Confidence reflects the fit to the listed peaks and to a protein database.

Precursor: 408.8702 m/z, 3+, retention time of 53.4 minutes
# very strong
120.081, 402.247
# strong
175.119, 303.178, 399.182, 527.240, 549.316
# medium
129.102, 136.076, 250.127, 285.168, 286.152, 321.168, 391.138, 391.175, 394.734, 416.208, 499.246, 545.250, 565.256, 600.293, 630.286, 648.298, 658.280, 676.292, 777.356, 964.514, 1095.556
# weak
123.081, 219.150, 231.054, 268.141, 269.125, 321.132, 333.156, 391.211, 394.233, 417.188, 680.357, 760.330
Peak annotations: imm(F) = 120.081, y3 = 402.247, b4-18 = 527.240, y4 = 549.316, y1 = 175.119, y2 = 303.178, b3-18 = 399.182, y2-17 = 286.152, b5-18 = 658.280, int. MRQ = 416.208, b4 = 545.250, y7 = 964.514, a5 = 648.298, y8 = 1095.556, y2-18 = 285.168, b5 = 676.292, b3 = 417.188, y5 = 680.357
Shortlist:
- EMRQMFVQR | 99%
Mods: none | Calculated monoisotopic mass: 1223.5903 Da | Precursor error: -1.3 ppm | Share of listed intensity explained: 69% | Bonds covered: 8 of 8 | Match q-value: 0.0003 | From protein: Septin-6 (SEPTIN6, Q14141) | Position in protein: 341-349 | Protein's organism: Homo sapiens | Stretches of unproven order: none

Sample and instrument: The sample derives from Homo sapiens. Sample conditions: material: lung tumor tissue; clinical group: non-small cell lung carcinoma; extract: MHC class I immunoprecipitation (W6/32), eluted peptides. The samples were not digested with a protease. Which instrument? orbitrap.